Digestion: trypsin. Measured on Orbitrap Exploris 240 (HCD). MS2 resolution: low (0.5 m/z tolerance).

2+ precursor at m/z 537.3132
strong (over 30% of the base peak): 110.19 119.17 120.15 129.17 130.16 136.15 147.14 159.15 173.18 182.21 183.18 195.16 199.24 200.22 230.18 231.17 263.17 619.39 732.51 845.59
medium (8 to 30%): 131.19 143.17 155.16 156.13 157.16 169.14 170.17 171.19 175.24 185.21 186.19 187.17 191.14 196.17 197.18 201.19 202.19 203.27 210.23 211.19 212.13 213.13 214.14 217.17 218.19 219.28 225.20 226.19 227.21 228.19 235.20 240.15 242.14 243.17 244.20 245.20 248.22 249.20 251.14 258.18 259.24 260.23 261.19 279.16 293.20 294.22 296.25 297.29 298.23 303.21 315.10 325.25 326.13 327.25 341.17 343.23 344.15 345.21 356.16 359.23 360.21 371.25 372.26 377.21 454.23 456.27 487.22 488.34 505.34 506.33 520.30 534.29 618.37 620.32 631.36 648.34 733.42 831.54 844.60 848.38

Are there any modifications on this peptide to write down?
No, none to report.

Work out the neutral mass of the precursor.
The m/z less the proton mass (1.00728), all multiplied by 2, is 1072.612 Da.

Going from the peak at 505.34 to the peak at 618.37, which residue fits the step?
Taking the difference yields 113.03, in agreement with leucine or isoleucine (L/I), residue mass 113.08.

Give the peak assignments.
147.14 (y1 +K); 248.22 (y2 +T); 377.21 (y3 +E); 505.34 (y4 +Q); 618.37 (y5 +L); 844.60 (y7 +IL); 230.18 (b2 +TQ); 343.23 (b3 +I); 456.27 (b4 +L); 129.17 (y1-H2O); 212.13 (b2-H2O); 213.13 (b2-NH3); 325.25 (b3-H2O); 315.10 (a3)

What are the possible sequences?
TQILLQETK
Chance of being right: 0.99

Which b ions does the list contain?
b2, b3 and b4.